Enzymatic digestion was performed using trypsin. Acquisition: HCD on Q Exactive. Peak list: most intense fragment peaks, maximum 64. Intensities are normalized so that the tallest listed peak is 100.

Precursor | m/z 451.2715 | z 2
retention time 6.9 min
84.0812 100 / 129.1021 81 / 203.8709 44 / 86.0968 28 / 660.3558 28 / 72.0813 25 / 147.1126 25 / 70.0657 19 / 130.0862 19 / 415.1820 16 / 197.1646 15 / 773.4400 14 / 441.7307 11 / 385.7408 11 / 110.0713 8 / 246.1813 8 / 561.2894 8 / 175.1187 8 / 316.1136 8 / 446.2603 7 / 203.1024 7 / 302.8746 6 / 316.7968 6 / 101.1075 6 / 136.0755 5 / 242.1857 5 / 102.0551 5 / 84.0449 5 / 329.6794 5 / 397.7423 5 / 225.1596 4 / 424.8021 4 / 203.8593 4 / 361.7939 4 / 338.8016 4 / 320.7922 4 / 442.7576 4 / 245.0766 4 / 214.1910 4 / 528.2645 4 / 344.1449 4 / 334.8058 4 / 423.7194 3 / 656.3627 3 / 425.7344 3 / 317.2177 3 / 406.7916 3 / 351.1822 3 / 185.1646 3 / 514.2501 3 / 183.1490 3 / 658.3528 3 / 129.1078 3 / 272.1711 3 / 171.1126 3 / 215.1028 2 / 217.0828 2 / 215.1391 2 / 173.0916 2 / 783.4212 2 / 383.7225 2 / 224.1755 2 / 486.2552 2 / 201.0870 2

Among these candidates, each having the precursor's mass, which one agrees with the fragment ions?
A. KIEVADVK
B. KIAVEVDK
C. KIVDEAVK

The answer is C.

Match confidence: confident
Peak assignments: 72.0813 immonium V | 84.0449 immonium E-H2O | 84.0812 immonium K-NH3 | 86.0968 immonium L/I | 101.1075 a1 | 102.0551 immonium E | 129.1021 y1-H2O | 130.0862 y1-NH3 | 147.1126 y1 | 214.1910 a2 | 224.1755 b2-H2O | 225.1596 b2-NH3 | 242.1857 b2 | 246.1813 y2 | 316.1136 internal DEA | 317.2177 y3 | 344.1449 internal VDE | 415.1820 internal VDEA | 442.7576 p-NH3++ | 446.2603 y4 | 561.2894 y5 | 656.3627 b6 | 660.3558 y6 | 773.4400 y7